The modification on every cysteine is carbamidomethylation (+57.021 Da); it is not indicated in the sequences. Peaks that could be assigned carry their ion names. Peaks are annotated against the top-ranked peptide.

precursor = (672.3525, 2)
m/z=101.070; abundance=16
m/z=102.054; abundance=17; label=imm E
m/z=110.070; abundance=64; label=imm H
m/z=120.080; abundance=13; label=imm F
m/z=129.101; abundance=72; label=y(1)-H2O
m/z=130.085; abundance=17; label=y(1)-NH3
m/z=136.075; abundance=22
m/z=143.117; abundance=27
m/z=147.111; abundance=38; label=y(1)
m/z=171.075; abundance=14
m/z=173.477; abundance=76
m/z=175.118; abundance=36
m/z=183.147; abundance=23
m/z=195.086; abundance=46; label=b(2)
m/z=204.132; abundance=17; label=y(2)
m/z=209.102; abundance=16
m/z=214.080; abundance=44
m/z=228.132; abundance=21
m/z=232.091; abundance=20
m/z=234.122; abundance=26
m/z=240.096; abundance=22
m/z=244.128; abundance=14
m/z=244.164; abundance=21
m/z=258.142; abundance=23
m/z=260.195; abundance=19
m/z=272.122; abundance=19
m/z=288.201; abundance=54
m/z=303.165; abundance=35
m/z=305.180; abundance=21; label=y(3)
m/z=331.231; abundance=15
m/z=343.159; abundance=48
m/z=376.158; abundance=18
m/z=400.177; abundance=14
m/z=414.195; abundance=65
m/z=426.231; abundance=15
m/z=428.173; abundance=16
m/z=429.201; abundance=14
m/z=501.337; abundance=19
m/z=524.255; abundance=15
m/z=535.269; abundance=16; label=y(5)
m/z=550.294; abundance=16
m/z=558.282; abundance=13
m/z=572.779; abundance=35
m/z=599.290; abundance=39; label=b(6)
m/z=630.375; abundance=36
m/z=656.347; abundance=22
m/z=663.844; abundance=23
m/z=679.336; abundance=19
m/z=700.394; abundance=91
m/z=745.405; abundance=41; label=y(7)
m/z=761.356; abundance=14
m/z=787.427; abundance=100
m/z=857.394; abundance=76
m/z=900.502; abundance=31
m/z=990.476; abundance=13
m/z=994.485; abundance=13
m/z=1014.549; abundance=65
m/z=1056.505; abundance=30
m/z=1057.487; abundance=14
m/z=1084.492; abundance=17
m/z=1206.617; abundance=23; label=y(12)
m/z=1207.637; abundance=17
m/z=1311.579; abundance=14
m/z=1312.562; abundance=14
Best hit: HGFSGIPITETGK - 99%
Molecular formula: C60H94N16O19 | Calculated monoisotopic mass: 1342.6881 Da | Intensity explained: 22% | Bond coverage: 7 of 12 | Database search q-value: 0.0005 | Neutral mass: 1342.690 Da | Order not shown by the fragments: F3-I6, P7-I8, T9-E10

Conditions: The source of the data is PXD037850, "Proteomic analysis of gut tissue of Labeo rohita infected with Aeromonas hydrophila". The sample comes from Labeo rohita. Proteolysis was carried out with trypsin. The fragmentation method was HCD, and the measurements were made on Orbitrap Fusion.